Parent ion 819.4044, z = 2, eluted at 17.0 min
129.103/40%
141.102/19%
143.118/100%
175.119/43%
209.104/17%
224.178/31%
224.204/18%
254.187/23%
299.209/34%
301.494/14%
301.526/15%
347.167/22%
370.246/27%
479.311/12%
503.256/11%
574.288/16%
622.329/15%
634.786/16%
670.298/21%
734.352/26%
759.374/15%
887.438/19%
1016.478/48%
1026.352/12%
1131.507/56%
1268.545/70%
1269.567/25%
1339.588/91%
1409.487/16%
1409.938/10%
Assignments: a1 = 143.12, y1 = 175.12, internal-AH = 209.10, b2 = 299.21, y3 = 347.17, b3 = 370.25, y5 = 503.26, y6 = 574.29, b5 = 622.33, y12++ = 634.79, y13++ = 670.30, y14++ = 734.35, y8 = 759.37, y9 = 887.44, y10 = 1016.48, y11 = 1131.51, y12 = 1268.55, y13 = 1339.59
Candidates:
1. [+57.0215]-LKAHDEQNAAGVGDR | 70%
Neutral mass: 1636.794 Da

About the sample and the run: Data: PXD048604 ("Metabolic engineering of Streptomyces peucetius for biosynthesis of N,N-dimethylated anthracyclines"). Species sampled: Streptomyces peucetius subsp. caesius. Protease for the digest: trypsin. Acquisition details: instrument Q Exactive HF, fragmentation HCD.